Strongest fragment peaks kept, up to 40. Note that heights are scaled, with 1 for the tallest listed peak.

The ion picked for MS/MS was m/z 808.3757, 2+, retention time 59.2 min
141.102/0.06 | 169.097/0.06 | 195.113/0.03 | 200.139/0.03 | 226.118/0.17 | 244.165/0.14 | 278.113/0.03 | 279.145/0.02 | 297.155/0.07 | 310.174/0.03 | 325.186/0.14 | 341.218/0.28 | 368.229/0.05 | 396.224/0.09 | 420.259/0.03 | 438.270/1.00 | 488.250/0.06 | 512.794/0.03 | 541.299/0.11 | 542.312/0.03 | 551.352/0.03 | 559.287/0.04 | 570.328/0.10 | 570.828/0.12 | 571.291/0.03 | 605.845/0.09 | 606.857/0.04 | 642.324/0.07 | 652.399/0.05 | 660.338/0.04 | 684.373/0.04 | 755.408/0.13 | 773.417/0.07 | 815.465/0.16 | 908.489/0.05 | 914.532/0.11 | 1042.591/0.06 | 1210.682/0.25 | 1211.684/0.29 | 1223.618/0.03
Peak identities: b2+ 278.113 | y5+ 541.299 | y10+ 908.489 | y13+ 1223.618
Proposed sequence: NYDPMSPAGAAPPAEK, 0.90
PTMs: none
Calculated monoisotopic mass: 1614.7348 Da
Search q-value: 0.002
Precursor neutral mass: 1614.737 Da
Order not fixed by the main ion series: N1-Y2, P4-S6, P7-A11, P12-K16

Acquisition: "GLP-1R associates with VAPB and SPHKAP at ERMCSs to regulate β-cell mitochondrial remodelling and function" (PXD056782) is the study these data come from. Sampled organism(s): Rattus norvegicus. Sample details: material: beta cell line (insulinoma cells); extract: anti-FLAG co-immunoprecipitate, on-bead tryptic digest. For digestion, trypsin was used. Spectra from Q Exactive, fragmentation method HCD.